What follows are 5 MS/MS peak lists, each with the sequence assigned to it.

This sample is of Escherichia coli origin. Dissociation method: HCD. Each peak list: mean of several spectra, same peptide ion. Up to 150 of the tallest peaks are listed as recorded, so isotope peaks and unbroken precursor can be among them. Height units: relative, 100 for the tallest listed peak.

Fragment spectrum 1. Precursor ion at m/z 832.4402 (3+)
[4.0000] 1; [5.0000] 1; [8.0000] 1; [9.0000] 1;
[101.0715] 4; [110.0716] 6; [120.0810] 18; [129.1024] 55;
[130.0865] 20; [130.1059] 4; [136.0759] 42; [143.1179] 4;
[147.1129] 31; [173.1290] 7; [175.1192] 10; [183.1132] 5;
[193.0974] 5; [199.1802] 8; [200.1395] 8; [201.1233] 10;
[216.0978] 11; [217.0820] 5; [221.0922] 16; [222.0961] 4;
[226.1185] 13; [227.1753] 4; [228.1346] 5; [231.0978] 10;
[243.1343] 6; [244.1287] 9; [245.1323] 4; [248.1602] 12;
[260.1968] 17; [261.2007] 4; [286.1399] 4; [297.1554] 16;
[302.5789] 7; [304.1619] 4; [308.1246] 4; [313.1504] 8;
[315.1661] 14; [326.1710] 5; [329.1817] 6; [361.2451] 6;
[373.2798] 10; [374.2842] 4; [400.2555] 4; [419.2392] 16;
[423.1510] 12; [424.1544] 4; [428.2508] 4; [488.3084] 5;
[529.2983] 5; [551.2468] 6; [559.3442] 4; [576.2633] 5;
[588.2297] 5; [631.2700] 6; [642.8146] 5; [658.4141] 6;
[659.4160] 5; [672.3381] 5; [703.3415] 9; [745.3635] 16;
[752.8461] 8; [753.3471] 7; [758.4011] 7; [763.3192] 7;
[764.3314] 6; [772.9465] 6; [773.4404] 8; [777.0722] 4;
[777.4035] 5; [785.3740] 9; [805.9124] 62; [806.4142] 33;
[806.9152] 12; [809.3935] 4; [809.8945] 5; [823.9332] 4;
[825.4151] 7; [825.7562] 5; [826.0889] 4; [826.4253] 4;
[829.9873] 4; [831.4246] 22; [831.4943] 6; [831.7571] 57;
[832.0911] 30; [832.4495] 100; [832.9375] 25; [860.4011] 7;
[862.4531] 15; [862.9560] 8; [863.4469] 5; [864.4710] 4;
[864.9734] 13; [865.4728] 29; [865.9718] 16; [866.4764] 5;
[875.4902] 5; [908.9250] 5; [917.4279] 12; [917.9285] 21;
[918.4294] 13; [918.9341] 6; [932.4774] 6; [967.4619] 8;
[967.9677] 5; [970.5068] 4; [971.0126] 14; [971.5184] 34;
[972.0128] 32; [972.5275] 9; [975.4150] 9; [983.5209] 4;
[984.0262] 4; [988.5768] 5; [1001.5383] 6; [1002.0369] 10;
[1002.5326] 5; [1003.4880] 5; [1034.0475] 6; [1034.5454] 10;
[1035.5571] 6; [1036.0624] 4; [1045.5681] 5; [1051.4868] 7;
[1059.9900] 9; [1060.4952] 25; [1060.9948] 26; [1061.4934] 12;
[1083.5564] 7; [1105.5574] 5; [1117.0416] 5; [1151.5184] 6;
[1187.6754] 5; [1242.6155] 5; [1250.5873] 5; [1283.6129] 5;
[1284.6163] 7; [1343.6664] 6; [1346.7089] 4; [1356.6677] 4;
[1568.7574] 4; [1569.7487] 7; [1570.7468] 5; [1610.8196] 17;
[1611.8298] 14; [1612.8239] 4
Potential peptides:
1. VTN(+0.98)LTELLPGITHEQVC(+57.02)EVITK [0.99]
Theoretical neutral mass: 2494.2989 Da
Stretches of unproven order: V1-T2, N3-L4, E6-L7, P9-I11, E14-V19
Ion assignments: 147.1129: y1, 248.1602: y2, 361.2451: y3, 1105.5574: y9, 1242.6155: y10, 1343.6664: y11, 672.3381: y11^2, 1610.8196: y14, 805.9124: y14^2, 862.4531: y15^2, 983.5209: y17^2, 1034.0475: y18^2, 201.1233: b2, 129.1024: y1-18, 130.0865: y1-17, 183.1132: b2-18, 173.1290: a2, 832.4495: precursor^3, 101.0715: imm. Q, 110.0716: imm. H, 130.1059: y1-18 M+1, 806.4142: y14^2 M+1, 806.9152: y14^2 M+2, 862.9560: y15^2 M+1, 863.4469: y15^2 M+2, 984.0262: y17^2 M+1, 1034.5454: y18^2 M+1, 1611.8298: y14 M+1, 1612.8239: y14 M+2

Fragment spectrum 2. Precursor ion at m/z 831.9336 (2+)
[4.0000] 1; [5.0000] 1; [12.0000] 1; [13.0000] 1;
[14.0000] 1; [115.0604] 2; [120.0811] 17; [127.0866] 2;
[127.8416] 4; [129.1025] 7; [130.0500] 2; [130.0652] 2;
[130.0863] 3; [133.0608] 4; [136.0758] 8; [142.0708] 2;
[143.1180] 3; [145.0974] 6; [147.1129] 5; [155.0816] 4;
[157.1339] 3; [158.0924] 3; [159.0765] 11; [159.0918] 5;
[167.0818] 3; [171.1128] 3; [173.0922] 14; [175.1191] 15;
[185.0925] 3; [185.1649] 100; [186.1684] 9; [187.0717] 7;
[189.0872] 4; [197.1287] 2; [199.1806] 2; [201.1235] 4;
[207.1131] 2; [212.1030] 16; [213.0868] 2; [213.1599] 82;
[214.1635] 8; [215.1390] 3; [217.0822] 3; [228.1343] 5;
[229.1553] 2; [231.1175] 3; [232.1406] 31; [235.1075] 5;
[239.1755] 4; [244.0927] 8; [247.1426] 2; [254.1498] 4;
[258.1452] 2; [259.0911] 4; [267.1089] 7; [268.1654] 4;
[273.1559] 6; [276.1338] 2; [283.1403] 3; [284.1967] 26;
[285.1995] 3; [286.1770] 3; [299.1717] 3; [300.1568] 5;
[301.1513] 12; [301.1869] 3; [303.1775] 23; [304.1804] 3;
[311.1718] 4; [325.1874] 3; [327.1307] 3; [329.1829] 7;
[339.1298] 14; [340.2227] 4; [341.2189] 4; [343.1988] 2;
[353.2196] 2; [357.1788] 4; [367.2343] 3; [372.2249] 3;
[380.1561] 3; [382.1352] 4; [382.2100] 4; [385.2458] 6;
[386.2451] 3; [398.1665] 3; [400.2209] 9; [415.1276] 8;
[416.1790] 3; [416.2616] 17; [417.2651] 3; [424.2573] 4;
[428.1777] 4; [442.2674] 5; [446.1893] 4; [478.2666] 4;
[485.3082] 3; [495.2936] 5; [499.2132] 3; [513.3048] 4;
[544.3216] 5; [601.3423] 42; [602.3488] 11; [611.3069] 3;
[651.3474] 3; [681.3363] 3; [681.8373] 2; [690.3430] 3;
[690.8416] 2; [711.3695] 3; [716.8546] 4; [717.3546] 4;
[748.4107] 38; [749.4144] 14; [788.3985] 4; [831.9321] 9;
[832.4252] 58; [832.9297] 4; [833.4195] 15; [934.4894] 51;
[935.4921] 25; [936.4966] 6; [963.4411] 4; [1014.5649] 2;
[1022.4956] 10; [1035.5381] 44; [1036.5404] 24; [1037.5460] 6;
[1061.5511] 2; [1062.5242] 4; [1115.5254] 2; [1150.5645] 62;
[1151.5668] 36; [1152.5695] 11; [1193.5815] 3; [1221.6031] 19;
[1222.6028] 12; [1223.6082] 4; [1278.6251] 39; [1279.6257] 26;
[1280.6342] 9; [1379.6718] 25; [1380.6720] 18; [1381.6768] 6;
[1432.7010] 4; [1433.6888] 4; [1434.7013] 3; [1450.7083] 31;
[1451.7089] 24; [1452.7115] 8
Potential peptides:
1. VIATGAN(+0.98)TWFGQLAGR [0.99]
Theoretical neutral mass: 1661.8526 Da
Stretches of unproven order: V1-I2
Ion assignments: 175.1191: y1, 232.1406: y2, 303.1775: y3, 416.2616: y4, 544.3216: y5, 601.3423: y6, 748.4107: y7, 934.4894: y8, 1035.5381: y9, 1150.5645: y10, 1221.6031: y11, 611.3069: y11^2, 1278.6251: y12, 1379.6718: y13, 690.3430: y13^2, 1450.7083: y14, 213.1599: b2, 284.1967: b3, 385.2458: b4, 442.2674: b5, 513.3048: b6, 1062.5242: b10, 158.0924: y1-17, 681.3363: y13-18^2, 1432.7010: y14-18, 716.8546: y14-18^2, 367.2343: b4-18, 424.2573: b5-18, 495.2936: b6-18, 711.3695: b8-18, 185.1649: a2, 485.3082: a6, 831.9321: precursor^2, 145.0974: internal-AT-28, 155.0816: internal-AT-18, 159.0765: internal-TG, 173.0922: internal-AT, 187.0717: internal-AN(+0.98), 189.0872: internal-N(+0.98)T-28, 217.0822: internal-N(+0.98)T, 244.0927: internal-GAN(+0.98), 268.1654: internal-IAT-18, 286.1770: internal-IAT, 299.1717: internal-GQL, 301.1513: internal-ATGA, 343.1988: internal-IATG, 120.0811: imm. F, 159.0918: imm. W, 186.1684: a2 M+1, 214.1635: b2 M+1, 285.1995: b3 M+1, 304.1804: y3 M+1, 386.2451: b4 M+1, 417.2651: y4 M+1, 602.3488: y6 M+1, 681.8373: y13-18^2 M+1, 690.8416: y13^2 M+1, 717.3546: y14-18^2 M+1, 749.4144: y7 M+1, 935.4921: y8 M+1, 936.4966: y8 M+2, 1036.5404: y9 M+1, 1037.5460: y9 M+2, 1151.5668: y10 M+1, 1152.5695: y10 M+2, 1222.6028: y11 M+1, 1223.6082: y11 M+2, 1279.6257: y12 M+1, 1280.6342: y12 M+2, 1380.6720: y13 M+1, 1381.6768: y13 M+2, 1433.6888: y14-18 M+1, 1434.7013: y14-18 M+2, 1451.7089: y14 M+1, 1452.7115: y14 M+2

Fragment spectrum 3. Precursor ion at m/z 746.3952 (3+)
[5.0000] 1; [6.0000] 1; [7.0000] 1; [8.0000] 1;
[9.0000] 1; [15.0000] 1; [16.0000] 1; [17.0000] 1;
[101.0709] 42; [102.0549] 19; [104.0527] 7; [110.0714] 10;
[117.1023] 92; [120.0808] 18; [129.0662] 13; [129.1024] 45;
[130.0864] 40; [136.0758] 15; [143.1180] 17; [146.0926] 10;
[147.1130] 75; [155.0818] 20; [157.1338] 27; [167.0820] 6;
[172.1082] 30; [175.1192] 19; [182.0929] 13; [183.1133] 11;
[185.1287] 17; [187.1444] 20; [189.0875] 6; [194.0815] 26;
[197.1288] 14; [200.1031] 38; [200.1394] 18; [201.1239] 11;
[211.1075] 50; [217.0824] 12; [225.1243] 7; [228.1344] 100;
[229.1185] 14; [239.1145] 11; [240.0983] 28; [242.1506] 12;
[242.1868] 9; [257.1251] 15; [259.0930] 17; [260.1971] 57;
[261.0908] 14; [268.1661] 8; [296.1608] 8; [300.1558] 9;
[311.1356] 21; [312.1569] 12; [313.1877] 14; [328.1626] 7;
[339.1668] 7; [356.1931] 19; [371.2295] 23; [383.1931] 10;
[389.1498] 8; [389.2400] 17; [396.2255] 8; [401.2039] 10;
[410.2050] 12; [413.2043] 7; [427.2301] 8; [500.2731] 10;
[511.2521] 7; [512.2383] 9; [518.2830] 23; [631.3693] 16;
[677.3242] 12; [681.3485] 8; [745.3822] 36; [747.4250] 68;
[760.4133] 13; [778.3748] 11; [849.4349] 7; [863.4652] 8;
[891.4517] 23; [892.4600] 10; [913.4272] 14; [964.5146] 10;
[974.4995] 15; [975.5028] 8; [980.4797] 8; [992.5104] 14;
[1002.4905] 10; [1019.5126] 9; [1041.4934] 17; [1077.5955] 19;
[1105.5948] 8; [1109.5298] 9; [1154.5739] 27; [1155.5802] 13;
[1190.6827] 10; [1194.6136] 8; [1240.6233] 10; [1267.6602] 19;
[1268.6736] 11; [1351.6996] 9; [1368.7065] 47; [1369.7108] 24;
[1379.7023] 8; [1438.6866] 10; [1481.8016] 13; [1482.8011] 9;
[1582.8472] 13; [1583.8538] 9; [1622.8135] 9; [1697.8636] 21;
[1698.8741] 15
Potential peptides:
1. VQQAIDTITLLQMEIEELK plus a sodium ion in place of a proton (+21.982 Da), site not determined [0.99]
Ion assignments: 147.1130: y1, 260.1971: y2, 389.2400: y3, 518.2830: y4, 631.3693: y5, 913.4272: y7, 1041.4934: y8, 1154.5739: y9, 1267.6602: y10, 1368.7065: y11, 1481.8016: y12, 1582.8472: y13, 1697.8636: y14, 849.4349: y14^2, 228.1344: b2, 356.1931: b3, 427.2301: b4, 129.1024: y1-18, 130.0864: y1-17, 242.1868: y2-18, 371.2295: y3-18, 500.2731: y4-18, 512.2383: y8-18^2, 211.1075: b2-17, 339.1668: b3-17, 410.2050: b4-17, 200.1394: a2, 157.1338: internal-AI-28, 172.1082: internal-QA-28, 185.1287: internal-AI, 189.0875: internal-DT-28, 200.1031: internal-QA, 201.1239: internal-ID-28, 217.0824: internal-DT, 229.1185: internal-ID, 242.1506: internal-LQ, 257.1251: internal-QQ, 259.0930: internal-EE, 300.1558: internal-AID, 313.1877: internal-QAI, 328.1626: internal-QQA, 401.2039: internal-AIDT, 101.0709: imm. Q, 102.0549: imm. E, 104.0527: imm. M, 1155.5802: y9 M+1, 1268.6736: y10 M+1, 1369.7108: y11 M+1, 1482.8011: y12 M+1, 1583.8538: y13 M+1, 1698.8741: y14 M+1

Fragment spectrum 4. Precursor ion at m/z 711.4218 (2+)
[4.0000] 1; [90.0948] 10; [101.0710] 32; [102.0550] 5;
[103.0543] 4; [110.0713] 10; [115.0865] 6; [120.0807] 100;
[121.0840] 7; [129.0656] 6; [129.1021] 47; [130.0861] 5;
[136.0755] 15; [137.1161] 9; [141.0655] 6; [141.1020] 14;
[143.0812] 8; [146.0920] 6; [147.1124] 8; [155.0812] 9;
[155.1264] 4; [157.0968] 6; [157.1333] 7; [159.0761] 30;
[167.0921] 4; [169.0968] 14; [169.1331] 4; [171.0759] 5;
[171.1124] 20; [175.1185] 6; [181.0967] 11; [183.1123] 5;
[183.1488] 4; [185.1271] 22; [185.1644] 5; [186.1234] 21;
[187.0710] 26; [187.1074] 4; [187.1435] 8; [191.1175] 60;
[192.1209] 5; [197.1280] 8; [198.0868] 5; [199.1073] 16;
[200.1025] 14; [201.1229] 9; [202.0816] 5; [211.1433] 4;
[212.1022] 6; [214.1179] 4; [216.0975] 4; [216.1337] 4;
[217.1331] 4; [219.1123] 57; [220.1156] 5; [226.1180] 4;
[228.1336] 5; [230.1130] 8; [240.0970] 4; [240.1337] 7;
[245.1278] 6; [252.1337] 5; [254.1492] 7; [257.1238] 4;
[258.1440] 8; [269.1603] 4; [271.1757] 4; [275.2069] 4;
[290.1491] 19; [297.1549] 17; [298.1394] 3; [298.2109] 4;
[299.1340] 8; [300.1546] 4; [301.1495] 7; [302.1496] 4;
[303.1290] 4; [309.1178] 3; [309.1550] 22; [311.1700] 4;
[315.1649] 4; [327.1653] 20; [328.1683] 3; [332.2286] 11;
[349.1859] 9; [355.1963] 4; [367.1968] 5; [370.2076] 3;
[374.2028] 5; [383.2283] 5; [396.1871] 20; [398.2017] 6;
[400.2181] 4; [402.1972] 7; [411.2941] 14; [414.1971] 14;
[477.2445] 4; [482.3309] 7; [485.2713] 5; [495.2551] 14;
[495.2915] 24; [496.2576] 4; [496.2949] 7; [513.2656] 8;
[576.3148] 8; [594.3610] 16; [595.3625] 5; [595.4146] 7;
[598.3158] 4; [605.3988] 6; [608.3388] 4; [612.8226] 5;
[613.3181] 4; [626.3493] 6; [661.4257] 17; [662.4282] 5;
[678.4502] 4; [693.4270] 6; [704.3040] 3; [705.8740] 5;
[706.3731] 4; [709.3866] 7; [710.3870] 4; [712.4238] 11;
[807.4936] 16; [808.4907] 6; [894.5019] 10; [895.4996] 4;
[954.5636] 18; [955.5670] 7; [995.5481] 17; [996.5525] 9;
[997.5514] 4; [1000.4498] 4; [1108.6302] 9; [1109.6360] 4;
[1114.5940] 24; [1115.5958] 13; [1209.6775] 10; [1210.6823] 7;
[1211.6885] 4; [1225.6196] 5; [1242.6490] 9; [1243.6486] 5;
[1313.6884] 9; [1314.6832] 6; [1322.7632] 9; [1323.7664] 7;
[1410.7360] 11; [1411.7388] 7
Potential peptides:
1. VLTITSNVVYGKK [0.90]
Theoretical neutral mass: 1420.8290 Da
Stretches of unproven order: S6-N7
Ion assignments: 147.1124: y1, 275.2069: y2, 332.2286: y3, 495.2915: y4, 594.3610: y5, 693.4270: y6, 894.5019: y8, 995.5481: y9, 1108.6302: y10, 1209.6775: y11, 1322.7632: y12, 129.1021: y1-18, 130.0861: y1-17, 185.1644: a2, 136.0755: imm. Y, 496.2949: y4 M+1, 595.3625: y5 M+1, 895.4996: y8 M+1, 996.5525: y9 M+1, 997.5514: y9 M+2, 1109.6360: y10 M+1, 1210.6823: y11 M+1, 1211.6885: y11 M+2, 1323.7664: y12 M+1

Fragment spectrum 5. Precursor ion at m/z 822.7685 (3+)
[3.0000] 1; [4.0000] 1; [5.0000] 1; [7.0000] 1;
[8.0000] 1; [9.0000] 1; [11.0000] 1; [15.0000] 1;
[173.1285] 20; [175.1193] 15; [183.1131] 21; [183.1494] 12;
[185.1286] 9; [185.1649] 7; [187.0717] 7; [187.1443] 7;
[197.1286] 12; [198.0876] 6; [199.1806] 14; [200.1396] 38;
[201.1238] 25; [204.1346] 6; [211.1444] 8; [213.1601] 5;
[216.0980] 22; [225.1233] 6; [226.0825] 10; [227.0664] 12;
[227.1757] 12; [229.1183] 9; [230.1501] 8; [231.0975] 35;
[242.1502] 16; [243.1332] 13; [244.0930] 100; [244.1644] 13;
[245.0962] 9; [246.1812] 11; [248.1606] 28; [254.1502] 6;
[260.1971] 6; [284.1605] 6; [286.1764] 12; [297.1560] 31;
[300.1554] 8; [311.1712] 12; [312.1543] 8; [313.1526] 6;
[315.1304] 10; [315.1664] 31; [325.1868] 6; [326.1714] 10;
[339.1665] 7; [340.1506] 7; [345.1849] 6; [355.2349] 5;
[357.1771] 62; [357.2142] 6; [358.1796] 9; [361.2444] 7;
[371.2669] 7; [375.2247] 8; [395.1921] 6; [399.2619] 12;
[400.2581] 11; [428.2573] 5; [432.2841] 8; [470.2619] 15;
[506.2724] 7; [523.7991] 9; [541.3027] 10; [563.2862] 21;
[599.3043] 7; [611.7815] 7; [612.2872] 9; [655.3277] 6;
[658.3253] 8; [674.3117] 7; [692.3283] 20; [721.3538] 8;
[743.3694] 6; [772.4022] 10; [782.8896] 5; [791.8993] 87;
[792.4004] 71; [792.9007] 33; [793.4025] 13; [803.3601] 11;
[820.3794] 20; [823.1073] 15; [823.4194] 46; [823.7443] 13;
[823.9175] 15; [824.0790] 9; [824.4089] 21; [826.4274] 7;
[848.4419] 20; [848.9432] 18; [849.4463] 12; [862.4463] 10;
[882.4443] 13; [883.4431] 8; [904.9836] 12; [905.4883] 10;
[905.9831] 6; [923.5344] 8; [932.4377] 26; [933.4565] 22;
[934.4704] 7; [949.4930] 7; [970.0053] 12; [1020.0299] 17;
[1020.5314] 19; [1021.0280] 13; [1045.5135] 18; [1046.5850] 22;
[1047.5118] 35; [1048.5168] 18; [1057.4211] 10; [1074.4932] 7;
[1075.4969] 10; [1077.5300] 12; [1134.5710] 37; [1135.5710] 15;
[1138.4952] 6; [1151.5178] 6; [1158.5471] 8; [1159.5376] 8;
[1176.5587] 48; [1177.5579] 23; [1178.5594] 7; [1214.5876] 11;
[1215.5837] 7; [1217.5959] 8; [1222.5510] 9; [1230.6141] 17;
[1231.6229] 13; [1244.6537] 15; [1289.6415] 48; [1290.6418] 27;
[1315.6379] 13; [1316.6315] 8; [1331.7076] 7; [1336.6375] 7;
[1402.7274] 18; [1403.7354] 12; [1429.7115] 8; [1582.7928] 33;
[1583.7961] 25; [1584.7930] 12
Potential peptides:
1. VTNLTELLPGITHEQVC(+57.02)EAITK [0.99]
Theoretical neutral mass: 2465.2836 Da
Stretches of unproven order: V1-T2, T5-E6, G10-I11, E14-V16, C17-E18, T21-K22
Ion assignments: 248.1606: y2, 361.2444: y3, 432.2841: y4, 721.3538: y6, 1077.5300: y9, 1214.5876: y10, 1315.6379: y11, 743.3694: y13^2, 1582.7928: y14, 791.8993: y14^2, 848.4419: y15^2, 904.9836: y16^2, 1020.0299: y18^2, 201.1238: b2, 315.1664: b3, 230.1501: y2-18, 782.8896: y14-18^2, 183.1131: b2-18, 297.1560: b3-18, 173.1285: a2, 286.1764: internal-AIT, 339.1665: internal-EQV-18, 357.1771: internal-EQV, 506.2724: internal-PGITH, 358.1796: internal-EQV M+1, 792.4004: y14^2 M+1, 792.9007: y14^2 M+2, 793.4025: y14^2 M+3, 848.9432: y15^2 M+1, 849.4463: y15^2 M+2, 905.4883: y16^2 M+1, 905.9831: y16^2 M+2, 1020.5314: y18^2 M+1, 1021.0280: y18^2 M+2, 1215.5837: y10 M+1, 1316.6315: y11 M+1, 1583.7961: y14 M+1, 1584.7930: y14 M+2